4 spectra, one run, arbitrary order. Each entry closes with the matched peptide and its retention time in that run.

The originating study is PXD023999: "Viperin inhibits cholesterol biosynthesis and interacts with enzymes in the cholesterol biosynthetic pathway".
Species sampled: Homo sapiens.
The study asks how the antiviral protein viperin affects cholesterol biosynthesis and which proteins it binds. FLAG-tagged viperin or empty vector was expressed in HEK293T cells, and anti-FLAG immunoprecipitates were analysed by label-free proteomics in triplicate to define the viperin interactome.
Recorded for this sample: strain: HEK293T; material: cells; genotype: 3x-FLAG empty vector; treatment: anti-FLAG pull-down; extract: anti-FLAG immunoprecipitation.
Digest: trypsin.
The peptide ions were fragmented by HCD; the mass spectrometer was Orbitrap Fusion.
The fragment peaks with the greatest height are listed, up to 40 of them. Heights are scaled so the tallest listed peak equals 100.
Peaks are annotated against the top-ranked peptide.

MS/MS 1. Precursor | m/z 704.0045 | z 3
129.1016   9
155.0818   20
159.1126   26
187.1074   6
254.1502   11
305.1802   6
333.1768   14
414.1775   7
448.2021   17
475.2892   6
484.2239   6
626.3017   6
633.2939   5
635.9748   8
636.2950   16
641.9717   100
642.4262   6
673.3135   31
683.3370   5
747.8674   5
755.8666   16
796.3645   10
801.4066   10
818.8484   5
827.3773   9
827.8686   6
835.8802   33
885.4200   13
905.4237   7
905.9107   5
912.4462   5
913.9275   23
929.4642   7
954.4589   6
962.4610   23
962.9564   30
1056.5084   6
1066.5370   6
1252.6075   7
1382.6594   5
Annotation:
333.1768  y3
448.2021  y4
673.3135  y6
801.4066  y7
929.4642  y8
1066.5370  y9
1382.6594  y12
755.8666  y14++
835.8802  y15++
885.4200  y16++
913.9275  y17++
962.4610  y18++
641.9717  y18+++
187.1074  b2
129.1016  y1-H2O
912.4462  y8-NH3
827.3773  y15-NH3++
905.4237  y17-NH3++
159.1126  a2
155.0818  int(PG)
254.1502  int(VPG)
414.1775  int(PGVC(+57.02))
962.9564  y18++ 13C
Best candidate: SVPGVC(+57.02)GASQTHQKPQN(+0.98)GEK, probability 0.99
RT: 38.0 min

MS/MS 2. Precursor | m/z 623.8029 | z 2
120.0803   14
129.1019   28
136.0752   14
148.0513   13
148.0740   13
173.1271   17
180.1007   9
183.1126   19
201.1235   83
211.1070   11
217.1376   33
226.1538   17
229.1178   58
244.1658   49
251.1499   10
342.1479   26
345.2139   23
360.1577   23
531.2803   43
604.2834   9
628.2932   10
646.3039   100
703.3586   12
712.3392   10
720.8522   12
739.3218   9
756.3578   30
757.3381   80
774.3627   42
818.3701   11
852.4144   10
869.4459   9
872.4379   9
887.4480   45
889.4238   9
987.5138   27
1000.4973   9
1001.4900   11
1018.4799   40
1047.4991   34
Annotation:
244.1658  y2
345.2139  y3
531.2803  y5
646.3039  y6
774.3627  y7
887.4480  y8
1018.4799  y9
229.1178  b2
360.1577  b3
129.1019  y1-H2O
226.1538  y2-H2O
628.2932  y6-H2O
756.3578  y7-H2O
757.3381  y7-NH3
869.4459  y8-H2O
211.1070  b2-H2O
342.1479  b3-H2O
201.1235  a2
Best candidate: EVMLQN(+0.98)GETPK, probability 0.99
RT: 62.6 min

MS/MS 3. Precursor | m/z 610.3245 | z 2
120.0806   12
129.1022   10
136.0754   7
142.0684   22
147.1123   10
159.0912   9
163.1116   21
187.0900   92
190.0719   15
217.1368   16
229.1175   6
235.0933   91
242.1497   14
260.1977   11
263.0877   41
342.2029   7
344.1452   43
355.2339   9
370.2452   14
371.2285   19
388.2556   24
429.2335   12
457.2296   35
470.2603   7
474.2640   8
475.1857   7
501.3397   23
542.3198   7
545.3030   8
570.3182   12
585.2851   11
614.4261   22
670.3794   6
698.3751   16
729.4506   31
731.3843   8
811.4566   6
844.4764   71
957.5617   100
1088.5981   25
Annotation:
147.1123  y1
260.1977  y2
388.2556  y3
501.3397  y4
614.4261  y5
729.4506  y6
844.4764  y7
957.5617  y8
1088.5981  y9
263.0877  b2
129.1022  y1-H2O
370.2452  y3-H2O
371.2285  y3-NH3
235.0933  a2
229.1175  int(LD)
242.1497  int(LQ)
342.2029  int(DLL)
344.1452  int(LDD)
355.2339  int(LLQ)
457.2296  int(LDDL)
470.2603  int(DLLQ)
475.1857  int(MLDD)
Best candidate: MMLDDLLQLK, probability 0.99
RT: 138.7 min

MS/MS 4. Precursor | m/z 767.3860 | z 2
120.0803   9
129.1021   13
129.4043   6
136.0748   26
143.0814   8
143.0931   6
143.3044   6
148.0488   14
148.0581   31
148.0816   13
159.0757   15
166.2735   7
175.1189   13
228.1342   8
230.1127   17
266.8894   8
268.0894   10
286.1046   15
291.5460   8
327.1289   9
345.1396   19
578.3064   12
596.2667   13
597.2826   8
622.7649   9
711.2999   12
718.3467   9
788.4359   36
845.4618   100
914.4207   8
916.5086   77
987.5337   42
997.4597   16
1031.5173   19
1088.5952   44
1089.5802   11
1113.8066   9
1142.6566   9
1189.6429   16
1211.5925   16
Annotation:
175.1189  y1
578.3064  y4
788.4359  y6
845.4618  y7
916.5086  y8
987.5337  y9
1088.5952  y10
1189.6429  y11
159.0757  b2
230.1127  b3
345.1396  b4
327.1289  b4-H2O
143.0814  int(AA)
120.0803  immonium F
Best candidate: TGADTTAAGPLFQQR, probability 0.99
RT: 81.3 min